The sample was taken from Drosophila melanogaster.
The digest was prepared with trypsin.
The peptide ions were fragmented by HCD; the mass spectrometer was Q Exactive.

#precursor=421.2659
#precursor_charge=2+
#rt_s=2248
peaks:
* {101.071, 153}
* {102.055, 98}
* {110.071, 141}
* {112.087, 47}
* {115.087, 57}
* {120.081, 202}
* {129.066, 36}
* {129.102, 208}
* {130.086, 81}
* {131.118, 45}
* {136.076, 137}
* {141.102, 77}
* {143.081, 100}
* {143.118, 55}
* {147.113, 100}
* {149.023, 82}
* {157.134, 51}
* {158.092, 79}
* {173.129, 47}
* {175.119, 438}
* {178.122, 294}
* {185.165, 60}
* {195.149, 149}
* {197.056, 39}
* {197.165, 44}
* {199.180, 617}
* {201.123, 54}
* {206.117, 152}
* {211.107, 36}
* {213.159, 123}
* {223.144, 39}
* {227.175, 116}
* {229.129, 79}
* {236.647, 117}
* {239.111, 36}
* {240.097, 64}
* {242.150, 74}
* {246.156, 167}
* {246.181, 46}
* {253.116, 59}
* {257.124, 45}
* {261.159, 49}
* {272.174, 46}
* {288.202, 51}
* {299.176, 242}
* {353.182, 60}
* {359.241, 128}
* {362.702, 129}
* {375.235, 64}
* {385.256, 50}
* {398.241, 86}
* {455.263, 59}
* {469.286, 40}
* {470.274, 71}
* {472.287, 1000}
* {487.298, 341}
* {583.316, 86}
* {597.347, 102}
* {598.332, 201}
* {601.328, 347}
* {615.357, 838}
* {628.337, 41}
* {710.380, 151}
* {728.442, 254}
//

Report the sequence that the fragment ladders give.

The precursor m/z of 421.2659 at charge 2+ translates to a neutral mass of 840.517 Da.

Stepping through the y ions from the C-terminus, beginning from water plus a proton (19.018):
y1 175.119: +156.101 = R
y2 246.156: +71.037 = A
y3 359.241: +113.085 = L/I
y4 487.298: +128.057 = Q
y5 615.357: +128.059 = Q
y6 728.442: +113.085 = L/I
The whole peptide (MH+) lies 113.08 above the last y ion, matching L/I

Match: LLQQLAR, calculated mass 840.518 Da. The masses do not tell L from I, so that choice is not read from the ladders.

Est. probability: 99%
Peak identities: 101.07 Q immonium | 112.09 R-NH3 immonium | 158.09 y1-NH3 | 175.12 y1 | 199.18 a2 | 227.18 b2 | 229.13 y2-NH3 | 246.16 y2 | 359.24 y3 | 469.29 y4-H2O | 470.27 y4-NH3 | 487.30 y4 | 598.33 y5-NH3 | 615.36 y5 | 728.44 y6